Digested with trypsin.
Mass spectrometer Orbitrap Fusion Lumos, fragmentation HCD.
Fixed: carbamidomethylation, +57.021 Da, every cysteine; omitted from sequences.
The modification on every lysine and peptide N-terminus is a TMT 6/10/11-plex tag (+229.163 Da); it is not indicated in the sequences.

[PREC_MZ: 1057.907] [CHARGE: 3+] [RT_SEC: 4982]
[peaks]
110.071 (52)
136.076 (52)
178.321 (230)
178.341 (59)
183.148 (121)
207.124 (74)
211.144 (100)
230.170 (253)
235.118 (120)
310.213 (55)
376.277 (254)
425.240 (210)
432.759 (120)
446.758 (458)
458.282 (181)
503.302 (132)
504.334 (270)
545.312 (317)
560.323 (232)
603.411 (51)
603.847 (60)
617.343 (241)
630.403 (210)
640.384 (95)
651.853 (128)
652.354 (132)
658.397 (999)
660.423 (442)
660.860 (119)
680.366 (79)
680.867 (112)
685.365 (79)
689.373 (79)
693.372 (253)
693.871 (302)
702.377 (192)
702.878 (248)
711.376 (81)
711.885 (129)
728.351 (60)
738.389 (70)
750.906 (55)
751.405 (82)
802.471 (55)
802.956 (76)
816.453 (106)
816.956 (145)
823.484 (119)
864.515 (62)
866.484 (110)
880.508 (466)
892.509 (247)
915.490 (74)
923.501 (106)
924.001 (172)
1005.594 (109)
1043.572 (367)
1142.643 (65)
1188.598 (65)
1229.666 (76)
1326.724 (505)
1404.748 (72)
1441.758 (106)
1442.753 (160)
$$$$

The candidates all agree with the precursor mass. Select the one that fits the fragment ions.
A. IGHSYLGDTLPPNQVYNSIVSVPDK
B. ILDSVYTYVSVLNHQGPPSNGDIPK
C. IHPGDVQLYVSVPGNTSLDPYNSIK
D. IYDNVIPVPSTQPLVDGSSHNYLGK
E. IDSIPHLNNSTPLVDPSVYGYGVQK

Candidate E, IDSIPHLNNSTPLVDPSVYGYGVQK. Ion types: b and y; matched: 1 for A, 3 for B, 2 for C, 2 for D and 24 for E.

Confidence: 0.99
Peak labels: 658.397 is b4, 1326.724 is y10, 880.508 is y6, 446.758 is b6^2, 660.423 is y4, 1043.572 is y7, 545.312 is b3, 504.334 is y2, 376.277 is y1, 230.170 is intact tag, 702.878 is b11-NH3^2, 892.509 is b6, 617.343 is b9^2, 560.323 is b8^2, 425.240 is int. PLVD, 630.403 is a4, 702.377 is b11-H2O^2, 458.282 is b2, 924.001 is b15^2 iso1, 1442.753 is y11 iso1, 816.956 is b13^2 iso1, 652.354 is b10-NH3^2, 503.302 is b7^2, 651.853 is b10-H2O^2, 183.148 is int. IP-CO, 235.118 is int. PH, 660.860 is b10^2, 823.484 is y5, 1005.594 is b7, 1441.758 is y11, 816.453 is b13^2, 923.501 is b15^2, 211.144 is int. IP, 640.384 is b4-H2O, 751.405 is b12-NH3^2, 711.376 is b11^2, 1229.666 is y9, 207.124 is int. PH-CO, 1404.748 is b11-NH3, 1142.643 is y8, 864.515 is a6, 310.213 is int. PLV, 750.906 is b12-H2O^2, 110.071 is immonium H, 136.076 is immonium Y, 603.411 is y3